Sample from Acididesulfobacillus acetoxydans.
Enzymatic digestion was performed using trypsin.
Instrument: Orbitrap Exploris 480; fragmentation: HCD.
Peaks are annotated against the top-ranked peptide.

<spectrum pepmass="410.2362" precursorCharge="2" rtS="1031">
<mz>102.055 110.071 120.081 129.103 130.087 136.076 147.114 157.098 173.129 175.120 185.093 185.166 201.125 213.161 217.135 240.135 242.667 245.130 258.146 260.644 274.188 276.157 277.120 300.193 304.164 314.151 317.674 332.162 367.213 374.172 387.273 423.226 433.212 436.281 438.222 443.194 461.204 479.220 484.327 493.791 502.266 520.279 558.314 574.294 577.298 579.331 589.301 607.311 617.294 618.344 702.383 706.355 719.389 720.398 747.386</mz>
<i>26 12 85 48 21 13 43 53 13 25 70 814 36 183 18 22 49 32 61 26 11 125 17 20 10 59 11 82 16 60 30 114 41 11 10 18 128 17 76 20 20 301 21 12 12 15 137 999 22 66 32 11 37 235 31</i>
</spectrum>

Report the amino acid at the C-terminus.
Lysine (K).

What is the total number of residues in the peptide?
It has 7 residues.

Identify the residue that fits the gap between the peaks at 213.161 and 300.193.
The spacing of 87.032 matches serine (S), whose residue mass is 87.032.

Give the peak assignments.
  147.114 y1
  276.157 y2
  423.226 y3
  520.279 y4
  260.644 y4^2+
  607.311 y5
  720.398 y6
  213.161 b2
  300.193 b3
  129.103 y1-18
  130.087 y1-17
  258.146 y2-18
  502.266 y4-18
  589.301 y5-18
  702.383 y6-18
  185.166 a2
  157.098 int(SP-28)
  173.129 int(IS-28)
  185.093 int(SP)
  201.125 int(IS)
  217.135 int(PF-28)
  245.130 int(PF)
  277.120 int(FE)
  314.151 int(SPF-18)
  332.162 int(SPF)
  374.172 int(PFE)
  461.204 int(SPFE)
  102.055 immonium E
  120.081 immonium F

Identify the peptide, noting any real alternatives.
VISPFEK
Reliability: 0.99
Other contenders: -